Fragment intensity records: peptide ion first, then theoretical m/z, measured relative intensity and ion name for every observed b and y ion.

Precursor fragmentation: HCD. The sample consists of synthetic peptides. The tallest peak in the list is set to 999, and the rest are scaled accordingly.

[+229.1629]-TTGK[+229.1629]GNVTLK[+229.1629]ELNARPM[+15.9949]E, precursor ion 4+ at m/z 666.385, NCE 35
331.218|250 "b1";
392.149|999 "y3";
509.308|500 "b6++";
558.843|500 "b7++";
563.361|500 "b10+++";
606.375|999 "b11+++";
609.366|500 "b8++";
644.070|500 "b12+++";
682.084|500 "b13+++";
705.763|500 "b14+++"

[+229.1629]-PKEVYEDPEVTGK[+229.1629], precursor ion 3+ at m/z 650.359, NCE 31
228.163|10 "b2++";
267.676|30 "y3++";
292.684|190 "b3++";
317.210|10 "y4++";
342.218|150 "b4++";
376.276|90 "y1";
423.750|90 "b5++";
430.258|330 "y6++";
433.297|509 "y2";
455.318|70 "b2";
487.771|20 "y7++";
488.271|140 "b6++";
534.345|999 "y3";
545.785|340 "b7++";
584.361|180 "b3";
594.311|50 "b8++";
633.413|420 "y4";
658.832|180 "b9++";
683.429|230 "b4";
708.366|50 "b10++";
758.890|10 "b11++";
762.456|160 "y5";
846.492|110 "b5";
859.509|509 "y6";
974.536|100 "y7";
975.535|240 "b6";
1090.562|589 "b7";
1103.578|40 "y8";
1266.641|20 "y9";
1316.657|40 "b9"

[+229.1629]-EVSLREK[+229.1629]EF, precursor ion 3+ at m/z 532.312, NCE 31
166.086|283 "y1";
359.213|283 "b1";
407.753|338 "b5++";
458.281|473 "b2";
469.269|81 "y5++";
472.274|135 "b6++";
525.811|135 "y6++";
545.313|999 "b3";
569.327|122 "y7++";
618.861|837 "y8++";
652.387|405 "y3";
658.397|243 "b4";
781.429|580 "y4"

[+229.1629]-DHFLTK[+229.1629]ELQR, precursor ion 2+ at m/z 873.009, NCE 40
175.119|509 "y1";
303.178|100 "y2";
345.197|999 "b1";
416.262|260 "y3";
482.256|509 "b2";
502.309|20 "y6++";
545.304|110 "y4";
558.851|30 "y7++";
600.861|50 "b6++";
629.324|390 "b3";
632.385|40 "y8++";
665.382|150 "b7++";
700.914|330 "y9++";
721.924|50 "b8++";
742.409|200 "b4";
785.953|80 "b9++";
843.456|120 "b5";
902.562|100 "y5";
1003.610|190 "y6";
1116.694|290 "y7";
1200.714|40 "b6";
1263.762|220 "y8";
1329.757|50 "b7";
1400.821|440 "y9"

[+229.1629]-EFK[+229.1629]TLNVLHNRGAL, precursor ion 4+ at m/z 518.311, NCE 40
132.102|30 "y1";
334.185|130 "y6++";
359.213|50 "b1";
390.727|20 "y7++";
416.262|30 "y4";
432.273|180 "b3++";
482.797|310 "b4++";
506.281|10 "b2";
514.313|10 "b9+++";
530.305|180 "y5";
539.339|270 "b5++";
596.361|999 "b6++";
623.368|20 "b12+++";
645.895|170 "b7++";
667.363|420 "y6";
702.437|30 "b8++";
780.448|110 "y7";
879.516|20 "y8";
993.559|20 "y9"

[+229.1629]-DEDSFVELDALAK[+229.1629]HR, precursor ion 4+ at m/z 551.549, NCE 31
175.119|70 "y1";
312.178|20 "y2";
335.222|20 "y3++";
345.197|10 "b1";
370.740|70 "y4++";
427.282|80 "y5++";
460.944|10 "y10+++";
462.801|320 "y6++";
474.240|30 "b2";
520.314|480 "y7++";
576.856|579 "y8++";
589.267|150 "b3";
641.377|999 "y9++";
676.299|390 "b4";
690.912|360 "y10++";
740.473|10 "y4";
764.446|20 "y11++";
823.367|440 "b5";
922.436|70 "b6";
1051.478|40 "b7"

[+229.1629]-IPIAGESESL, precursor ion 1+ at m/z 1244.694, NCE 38
219.134|50 "y2";
343.254|999 "b1";
435.209|10 "y4";
440.307|160 "b2";
553.391|200 "b3";
624.428|100 "b4";
681.450|50 "b5";
810.492|70 "b6";
897.524|30 "b7";
902.447|50 "y9";
1026.567|20 "b8";
1113.599|10 "b9"

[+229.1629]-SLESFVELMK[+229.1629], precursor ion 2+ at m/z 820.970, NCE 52
317.202|999 "b1";
376.276|250 "y1";
430.286|370 "b2";
507.316|120 "y2";
559.329|759 "b3";
620.400|60 "y3";
646.361|619 "b4";
749.443|20 "y4";
793.429|230 "b5";
848.511|10 "y5";
892.498|80 "b6";
1021.540|40 "b7"